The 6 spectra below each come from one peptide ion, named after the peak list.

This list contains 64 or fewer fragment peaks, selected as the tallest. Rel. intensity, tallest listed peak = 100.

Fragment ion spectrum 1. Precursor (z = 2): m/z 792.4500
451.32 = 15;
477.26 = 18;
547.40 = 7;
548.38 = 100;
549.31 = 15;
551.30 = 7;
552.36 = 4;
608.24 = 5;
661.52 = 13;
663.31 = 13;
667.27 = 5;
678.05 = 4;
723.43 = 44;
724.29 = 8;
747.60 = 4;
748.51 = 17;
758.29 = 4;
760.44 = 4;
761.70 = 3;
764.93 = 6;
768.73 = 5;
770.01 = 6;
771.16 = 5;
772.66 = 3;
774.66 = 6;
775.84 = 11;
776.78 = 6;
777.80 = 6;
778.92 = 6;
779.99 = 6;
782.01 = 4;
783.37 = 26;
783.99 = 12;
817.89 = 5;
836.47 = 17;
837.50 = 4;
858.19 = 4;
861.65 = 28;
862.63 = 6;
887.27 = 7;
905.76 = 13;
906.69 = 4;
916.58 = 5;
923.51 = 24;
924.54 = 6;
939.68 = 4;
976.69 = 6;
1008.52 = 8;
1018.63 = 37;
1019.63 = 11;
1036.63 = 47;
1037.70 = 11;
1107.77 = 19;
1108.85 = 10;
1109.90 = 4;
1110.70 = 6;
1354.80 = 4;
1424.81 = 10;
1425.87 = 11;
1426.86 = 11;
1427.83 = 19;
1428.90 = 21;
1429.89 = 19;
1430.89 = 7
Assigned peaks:
* 451.32 = y1 +K[TMTpro]
* 548.38 = y2 +P
* 661.52 = y3 +L
* 748.51 = y4 +S
* 861.65 = y5 +I
* 976.69 = y6 +D
* 1107.77 = y7 +M
* 477.26 = b2 +[TMTpro]-GD
* 608.24 = b3 +M
* 723.43 = b4 +D
* 836.47 = b5 +I
* 923.51 = b6 +S
* 1036.63 = b7 +L
* 1018.63 = b7-H2O
* 783.37 = prec-H2O^2+
* 549.31 = y2 13C
* 724.29 = b4 13C
* 837.50 = b5 13C
* 862.63 = y5 13C
* 924.54 = b6 13C
* 1019.63 = b7-H2O 13C
* 1037.70 = b7 13C
* 1108.85 = y7 13C
Leading candidate: [TMTpro]-GDMDISLPK[TMTpro], 0.99
Formula: C57[13C]14H120N12[15N]4O21S; Mass error: -2.0 ppm; Backbone bonds with an ion: 7 of 8; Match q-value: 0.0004; Neutral mass: 1582.885 Da; Order not fixed by the main ion series: G1-D2

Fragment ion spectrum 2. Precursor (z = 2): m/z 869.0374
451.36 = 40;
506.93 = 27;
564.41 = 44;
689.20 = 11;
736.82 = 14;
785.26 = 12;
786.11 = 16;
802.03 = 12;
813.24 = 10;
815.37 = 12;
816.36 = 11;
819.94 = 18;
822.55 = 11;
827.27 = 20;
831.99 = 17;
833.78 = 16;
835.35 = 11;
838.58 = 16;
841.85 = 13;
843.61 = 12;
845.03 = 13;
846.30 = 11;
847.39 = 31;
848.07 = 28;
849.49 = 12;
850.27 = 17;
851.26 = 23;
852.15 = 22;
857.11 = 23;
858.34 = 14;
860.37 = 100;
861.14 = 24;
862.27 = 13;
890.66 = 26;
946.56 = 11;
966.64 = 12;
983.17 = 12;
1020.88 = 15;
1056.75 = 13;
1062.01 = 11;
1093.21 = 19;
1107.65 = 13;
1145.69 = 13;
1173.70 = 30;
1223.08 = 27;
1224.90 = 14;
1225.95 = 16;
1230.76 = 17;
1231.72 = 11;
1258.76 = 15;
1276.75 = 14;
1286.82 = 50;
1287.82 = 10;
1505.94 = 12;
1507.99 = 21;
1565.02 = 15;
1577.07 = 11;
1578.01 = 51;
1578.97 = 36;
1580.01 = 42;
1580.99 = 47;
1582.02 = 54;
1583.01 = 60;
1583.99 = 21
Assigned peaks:
* 451.36 = y1 +K[TMTpro]
* 564.41 = y2 +L
* 890.66 = y5 +VNI
* 1276.75 = y8 +EQE
* 847.39 = b4
* 946.56 = b5 +V
* 1173.70 = b7 +NI
* 1286.82 = b8 +L
* 1145.69 = a7
* 1258.76 = y8-H2O or a8
* 860.37 = prec-H2O^2+
* 1287.82 = b8 13C
Leading candidate: [TMTpro]-REQEVNILK[TMTpro], 0.90
Formula: C64[13C]14H135N17[15N]4O22; Mass error: +9.3 ppm; Backbone bonds with an ion: 5 of 8; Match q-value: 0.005; Neutral mass: 1736.060 Da; Order not fixed by the main ion series: E2-E4, N6-I7

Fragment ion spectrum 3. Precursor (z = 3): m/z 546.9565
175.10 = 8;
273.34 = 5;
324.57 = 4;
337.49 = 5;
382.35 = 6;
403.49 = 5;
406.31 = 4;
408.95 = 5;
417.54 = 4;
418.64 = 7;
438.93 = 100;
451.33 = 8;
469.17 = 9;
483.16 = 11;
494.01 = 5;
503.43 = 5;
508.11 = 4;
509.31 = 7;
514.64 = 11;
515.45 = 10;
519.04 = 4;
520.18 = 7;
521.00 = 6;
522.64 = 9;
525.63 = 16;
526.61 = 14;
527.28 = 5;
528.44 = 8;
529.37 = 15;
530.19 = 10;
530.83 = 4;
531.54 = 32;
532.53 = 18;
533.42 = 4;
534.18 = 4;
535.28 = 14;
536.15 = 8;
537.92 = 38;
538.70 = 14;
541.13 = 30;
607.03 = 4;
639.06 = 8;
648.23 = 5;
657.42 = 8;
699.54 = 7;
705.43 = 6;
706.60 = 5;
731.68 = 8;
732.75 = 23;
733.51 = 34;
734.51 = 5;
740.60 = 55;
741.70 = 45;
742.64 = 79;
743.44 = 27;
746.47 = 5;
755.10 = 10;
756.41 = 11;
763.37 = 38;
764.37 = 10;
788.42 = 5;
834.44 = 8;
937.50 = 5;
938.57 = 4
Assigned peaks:
* 175.10 = y1 +R
* 403.49 = y6^2+
* 438.93 = y7^2+ +A
* 406.31 = b1 +[TMTpro]-T
* 520.18 = b2 +N
* 648.23 = b3 +Q
* 763.37 = b4 +D
* 834.44 = b5 +A
* 483.16 = b6^2+ +M
* 732.75 = b10^2+
* 527.28 = y4-H2O
* 657.42 = y5-NH3
* 541.13 = prec-H2O^3+
* 764.37 = b4 13C
Leading candidate: [TMTpro]-TNQDAMETLRR, 0.99
Formula: C60[13C]7H116N20[15N]2O23S; Mass error: -0.2 ppm; Backbone bonds with an ion: 7 of 10; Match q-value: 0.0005; Neutral mass: 1637.848 Da; Order not fixed by the main ion series: E7-R10

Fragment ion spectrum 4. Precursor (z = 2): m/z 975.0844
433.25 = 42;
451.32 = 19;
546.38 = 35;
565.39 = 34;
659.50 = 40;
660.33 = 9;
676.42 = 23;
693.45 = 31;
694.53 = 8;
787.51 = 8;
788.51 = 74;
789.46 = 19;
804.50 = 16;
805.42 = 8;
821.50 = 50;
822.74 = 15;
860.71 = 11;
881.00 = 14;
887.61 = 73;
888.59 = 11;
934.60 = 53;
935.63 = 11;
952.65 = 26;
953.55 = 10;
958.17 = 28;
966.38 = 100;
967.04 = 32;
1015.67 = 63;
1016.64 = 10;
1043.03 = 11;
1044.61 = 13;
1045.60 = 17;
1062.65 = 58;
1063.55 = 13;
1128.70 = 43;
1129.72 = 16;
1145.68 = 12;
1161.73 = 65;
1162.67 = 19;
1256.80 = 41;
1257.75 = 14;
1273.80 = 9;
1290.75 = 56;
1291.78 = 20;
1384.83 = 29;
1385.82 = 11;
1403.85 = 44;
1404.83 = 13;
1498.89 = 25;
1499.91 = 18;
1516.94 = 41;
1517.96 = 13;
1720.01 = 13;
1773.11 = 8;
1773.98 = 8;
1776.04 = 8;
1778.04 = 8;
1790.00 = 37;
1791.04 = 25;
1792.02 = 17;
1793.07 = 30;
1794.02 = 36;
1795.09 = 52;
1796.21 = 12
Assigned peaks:
* 451.32 = y1 +K[TMTpro]
* 565.39 = y2 +N
* 693.45 = y3 +Q
* 821.50 = y4 +Q
* 934.60 = y5 +L
* 1062.65 = y6 +Q
* 1161.73 = y7 +V
* 1290.75 = y8 +E
* 1403.85 = y9 +L
* 1516.94 = y10 +L
* 433.25 = b1 +[TMTpro]-Q
* 546.38 = b2 +L
* 659.50 = b3 +L
* 788.51 = b4 +E
* 887.61 = b5 +V
* 1015.67 = b6 +Q
* 1128.70 = b7 +L
* 1256.80 = b8 +Q
* 1384.83 = b9 +Q
* 1498.89 = b10 +N
* 676.42 = y3-NH3
* 804.50 = y4-NH3
* 1044.61 = y6-H2O
* 1045.60 = y6-NH3
* 1273.80 = y8-NH3
* 966.38 = prec-H2O^2+
* 660.33 = b3 13C
* 694.53 = y3 13C
* 789.46 = b4 13C
* 805.42 = y4-NH3 13C
* 888.59 = b5 13C
* 935.63 = y5 13C
* 1016.64 = b6 13C
* 1063.55 = y6 13C
* 1129.72 = b7 13C
* 1162.67 = y7 13C
* 1257.75 = b8 13C
* 1291.78 = y8 13C
* 1404.83 = y9 13C
* 1517.96 = y10 13C
Leading candidate: [TMTpro]-QLLEVQLQQNK[TMTpro], 0.99
Formula: C74[13C]14H151N19[15N]4O25; Mass error: -3.1 ppm; Backbone bonds with an ion: 10 of 10; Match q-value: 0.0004; Neutral mass: 1948.154 Da; Order not fixed by the main ion series: none

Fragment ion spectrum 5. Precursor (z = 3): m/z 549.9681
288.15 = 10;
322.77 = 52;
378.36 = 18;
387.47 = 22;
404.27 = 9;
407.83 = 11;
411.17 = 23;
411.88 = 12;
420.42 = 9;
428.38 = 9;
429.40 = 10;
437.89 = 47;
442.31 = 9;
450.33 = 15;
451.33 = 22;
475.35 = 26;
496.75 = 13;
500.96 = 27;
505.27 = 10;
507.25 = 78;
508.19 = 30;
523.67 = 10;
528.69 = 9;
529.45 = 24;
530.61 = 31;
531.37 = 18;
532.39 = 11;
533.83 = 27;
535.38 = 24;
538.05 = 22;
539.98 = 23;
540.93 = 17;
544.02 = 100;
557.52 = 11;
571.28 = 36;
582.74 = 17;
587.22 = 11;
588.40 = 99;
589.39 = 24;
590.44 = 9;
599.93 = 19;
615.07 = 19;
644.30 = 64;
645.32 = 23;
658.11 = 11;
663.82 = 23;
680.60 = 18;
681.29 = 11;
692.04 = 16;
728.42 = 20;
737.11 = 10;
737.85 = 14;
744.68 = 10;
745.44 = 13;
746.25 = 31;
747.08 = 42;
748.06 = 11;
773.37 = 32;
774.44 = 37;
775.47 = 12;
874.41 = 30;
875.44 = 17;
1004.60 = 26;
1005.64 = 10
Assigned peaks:
* 450.33 = y3 +QFR
* 507.25 = y4 +G
* 644.30 = y5 +H
* 322.77 = y5^2+
* 773.37 = y6 +E
* 387.47 = y6^2+
* 874.41 = y7 +T
* 437.89 = y7^2+
* 530.61 = y8^2+ +W
* 587.22 = y9^2+ +L
* 404.27 = b1 +[TMTpro]-V
* 475.35 = b2 +A
* 588.40 = b3 +L
* 774.44 = b4 +W
* 1004.60 = b6 +TE
* 571.28 = b7^2+ +H
* 599.93 = b8^2+ +G
* 663.82 = b9^2+ +Q
* 737.85 = b10^2+ +F
* 544.02 = prec-H2O^3+
* 508.19 = y4 13C
* 589.39 = b3 13C
* 645.32 = y5 13C
* 775.47 = b4 13C
* 1005.64 = b6 13C
Leading candidate: [TMTpro]-VALWTEHGQFR, 0.99
Formula: C70[13C]7H115N19[15N]2O19; Mass error: -1.8 ppm; Backbone bonds with an ion: 10 of 10; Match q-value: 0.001; Neutral mass: 1646.882 Da; Order not fixed by the main ion series: none

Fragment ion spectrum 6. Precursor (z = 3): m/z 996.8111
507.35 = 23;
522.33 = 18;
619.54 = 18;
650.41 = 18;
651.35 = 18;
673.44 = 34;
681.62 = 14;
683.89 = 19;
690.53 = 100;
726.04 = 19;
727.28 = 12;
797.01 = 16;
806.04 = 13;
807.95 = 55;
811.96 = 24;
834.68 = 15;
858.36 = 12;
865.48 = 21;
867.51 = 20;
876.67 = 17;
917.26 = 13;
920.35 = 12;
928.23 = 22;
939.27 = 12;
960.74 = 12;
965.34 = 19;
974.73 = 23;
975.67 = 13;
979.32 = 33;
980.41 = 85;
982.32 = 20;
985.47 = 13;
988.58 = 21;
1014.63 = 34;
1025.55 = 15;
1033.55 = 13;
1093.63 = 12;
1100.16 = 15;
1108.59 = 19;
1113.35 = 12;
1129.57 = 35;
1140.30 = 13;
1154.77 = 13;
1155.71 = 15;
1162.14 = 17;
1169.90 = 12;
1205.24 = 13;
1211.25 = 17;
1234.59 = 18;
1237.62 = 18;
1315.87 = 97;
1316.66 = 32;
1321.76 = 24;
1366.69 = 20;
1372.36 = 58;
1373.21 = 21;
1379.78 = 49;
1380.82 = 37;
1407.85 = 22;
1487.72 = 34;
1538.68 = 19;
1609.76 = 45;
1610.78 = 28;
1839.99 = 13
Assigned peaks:
* 522.33 = y4
* 650.41 = y5 +Q
* 1025.55 = y8 +DFI
* 1154.77 = y9 +E
* 1379.78 = y11 +PQ
* 690.53 = y11^2+
* 726.04 = y12^2+ +A
* 811.96 = y14^2+ +GD
* 876.67 = y15^2+ +E
* 980.41 = b7
* 1108.59 = b8 +Q
* 1237.62 = b9 +E
* 619.54 = b9^2+
* 1366.69 = b10 +E
* 1538.68 = b12 +GD
* 1609.76 = b13 +A
* 1315.87 = b21^2+
* 1372.36 = b22^2+ +I
* 1407.85 = b23^2+ +A
* 867.51 = y15-H2O^2+
* 1380.82 = y11 13C
* 1610.78 = b13 13C
Leading candidate: [TMTpro]-AASESTEQEEGDAPQEDFIQYIAR, 0.90
Formula: C121[13C]7H195N31[15N]2O49; Mass error: +5.3 ppm; Backbone bonds with an ion: 13 of 23; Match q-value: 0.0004; Neutral mass: 2987.411 Da; Order not fixed by the main ion series: A1-E7, G11-D12, P14-Q15, D17-I19

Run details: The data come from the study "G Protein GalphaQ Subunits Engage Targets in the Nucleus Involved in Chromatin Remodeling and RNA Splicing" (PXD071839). The sample was taken from Homo sapiens. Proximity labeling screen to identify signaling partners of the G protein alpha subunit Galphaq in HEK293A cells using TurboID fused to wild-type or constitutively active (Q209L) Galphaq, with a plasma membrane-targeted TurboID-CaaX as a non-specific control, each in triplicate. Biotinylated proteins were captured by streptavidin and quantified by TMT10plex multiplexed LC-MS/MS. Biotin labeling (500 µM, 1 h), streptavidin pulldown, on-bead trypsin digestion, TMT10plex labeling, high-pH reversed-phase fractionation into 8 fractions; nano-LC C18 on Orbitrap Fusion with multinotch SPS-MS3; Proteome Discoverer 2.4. Sample conditions: strain: HEK293A; material: cells; extract: streptavidin pulldown of biotinylated proteins; multiplexed conditions: Galphaq(Q209L)-TurboID, Galphaq(wild type)-TurboID, TurboID-CaaX control. Digestion protease: trypsin. Precursors were fragmented using CID; instrument: Orbitrap Fusion. Fragments were measured at unit resolution, so match them within 0.5 m/z.